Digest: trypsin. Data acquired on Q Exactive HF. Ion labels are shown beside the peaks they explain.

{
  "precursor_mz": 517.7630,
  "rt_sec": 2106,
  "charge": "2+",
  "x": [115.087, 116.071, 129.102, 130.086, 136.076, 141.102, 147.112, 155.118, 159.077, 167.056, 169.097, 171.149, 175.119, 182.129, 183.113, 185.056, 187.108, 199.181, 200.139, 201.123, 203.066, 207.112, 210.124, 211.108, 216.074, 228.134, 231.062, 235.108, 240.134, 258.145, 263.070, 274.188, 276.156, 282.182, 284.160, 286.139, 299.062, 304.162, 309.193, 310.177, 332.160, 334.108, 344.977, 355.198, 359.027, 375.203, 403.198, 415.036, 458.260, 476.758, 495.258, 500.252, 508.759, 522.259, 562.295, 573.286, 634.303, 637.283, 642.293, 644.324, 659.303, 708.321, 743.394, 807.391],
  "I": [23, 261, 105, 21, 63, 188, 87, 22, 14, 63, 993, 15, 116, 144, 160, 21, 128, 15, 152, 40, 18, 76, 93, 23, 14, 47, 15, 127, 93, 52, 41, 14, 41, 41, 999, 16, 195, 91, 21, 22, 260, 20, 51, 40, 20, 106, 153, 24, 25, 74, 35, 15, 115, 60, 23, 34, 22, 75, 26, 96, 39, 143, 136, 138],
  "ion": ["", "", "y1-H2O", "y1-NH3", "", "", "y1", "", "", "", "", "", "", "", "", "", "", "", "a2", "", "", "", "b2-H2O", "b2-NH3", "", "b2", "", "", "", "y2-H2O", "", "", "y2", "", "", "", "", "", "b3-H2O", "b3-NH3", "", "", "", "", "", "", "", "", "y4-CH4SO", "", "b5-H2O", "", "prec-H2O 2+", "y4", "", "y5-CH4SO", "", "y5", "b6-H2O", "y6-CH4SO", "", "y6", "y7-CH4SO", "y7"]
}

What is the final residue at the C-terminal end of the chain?
Residue: lysine (K).

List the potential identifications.
QVVADM[+15.9949]VEK (prob. 0.99)